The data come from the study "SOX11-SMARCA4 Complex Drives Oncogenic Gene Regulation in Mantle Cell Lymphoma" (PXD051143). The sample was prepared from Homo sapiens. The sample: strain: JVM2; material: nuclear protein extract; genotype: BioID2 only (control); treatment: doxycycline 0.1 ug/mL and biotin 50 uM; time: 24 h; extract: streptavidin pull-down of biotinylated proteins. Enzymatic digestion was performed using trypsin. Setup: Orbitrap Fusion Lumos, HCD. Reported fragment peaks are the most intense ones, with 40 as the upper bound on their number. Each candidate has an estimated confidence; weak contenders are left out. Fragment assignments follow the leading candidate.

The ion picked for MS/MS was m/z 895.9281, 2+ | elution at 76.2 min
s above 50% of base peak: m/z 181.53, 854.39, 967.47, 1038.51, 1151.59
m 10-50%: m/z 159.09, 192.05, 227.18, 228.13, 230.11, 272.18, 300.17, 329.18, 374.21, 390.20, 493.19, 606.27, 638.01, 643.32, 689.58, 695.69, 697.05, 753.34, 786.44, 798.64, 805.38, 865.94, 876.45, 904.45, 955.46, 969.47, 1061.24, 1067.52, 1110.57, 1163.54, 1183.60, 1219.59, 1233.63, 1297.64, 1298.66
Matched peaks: y3 +NEK at 390.20; y5 +SE at 606.27; y7 +TF at 854.39; y8 +L at 967.47; y10 +LA at 1151.59; y11 +F at 1298.66; b4 at 493.19; b6 +FL at 753.34; b9 +ALT at 1038.51
Possible identities:
1. FSEEFLALTFSENEK | 99%
Molecular formula: C82H119N17O28; Calculated monoisotopic mass: 1789.8410 Da; Precursor mass error: +0.3 ppm; Intensity explained: 38%; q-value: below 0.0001; Precursor neutral mass: 1789.842 Da; Order taken from the database: F1-E4, S11-E12, N13-K15